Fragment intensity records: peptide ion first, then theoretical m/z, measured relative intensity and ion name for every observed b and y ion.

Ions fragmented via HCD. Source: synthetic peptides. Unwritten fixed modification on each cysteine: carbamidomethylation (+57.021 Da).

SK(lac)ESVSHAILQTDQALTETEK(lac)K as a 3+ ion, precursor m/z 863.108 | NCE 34
[147.113, 20] (y1)
[288.155, 61] (b2)
[289.163, 11] (y4²⁺)
[347.229, 76] (y2)
[414.198, 9] (b7²⁺)
[417.198, 28] (b3)
[449.717, 21] (b8²⁺)
[476.271, 15] (y3)
[506.259, 10] (b9²⁺)
[577.319, 43] (y4)
[706.362, 30] (y5)
[807.409, 100] (y6)
[898.427, 53] (b8)
[920.494, 79] (y7)
[991.531, 51] (y8)
[1011.511, 75] (b9)
[1119.589, 19] (y9)
[1124.595, 50] (b10)
[1234.616, 25] (y10)
[1252.653, 18] (b11)
[1335.664, 18] (y11)
[1468.728, 13] (b13)

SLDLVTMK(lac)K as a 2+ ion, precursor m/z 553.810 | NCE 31
[147.113, 16] (y1)
[201.123, 92] (b2)
[316.150, 100] (b3)
[339.696, 2] (y5²⁺)
[347.229, 43] (y2)
[429.234, 22] (b4)
[453.752, 1] (y7²⁺)
[478.269, 24] (y3)
[480.757, 1] (b8²⁺)
[510.294, 1] (y8²⁺)
[528.303, 4] (b5)
[579.317, 79] (y4)
[678.385, 62] (y5)
[760.391, 3] (b7)
[791.470, 27] (y6)
[906.496, 77] (y7)
[960.507, 1] (b8)
[1019.581, 1] (y8)

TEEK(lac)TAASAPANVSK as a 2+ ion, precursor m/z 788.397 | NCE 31
[147.113, 33] (y1)
[231.098, 41] (b2)
[234.145, 20] (y2)
[333.213, 3] (y3)
[360.140, 25] (b3)
[402.193, 3] (b7²⁺)
[447.256, 5] (y4)
[518.293, 5] (y5)
[560.256, 23] (b4)
[615.346, 77] (y6)
[622.294, 5] (b12²⁺)
[661.304, 9] (b5)
[671.828, 4] (b13²⁺)
[686.383, 18] (y7)
[773.415, 100] (y8)
[803.378, 2] (b7)
[844.452, 45] (y9)
[915.489, 42] (y10)
[961.447, 4] (b9)
[1016.537, 88] (y11)
[1058.500, 1] (b10)
[1216.653, 20] (y12)
[1342.649, 8] (b13)
[1345.696, 4] (y13)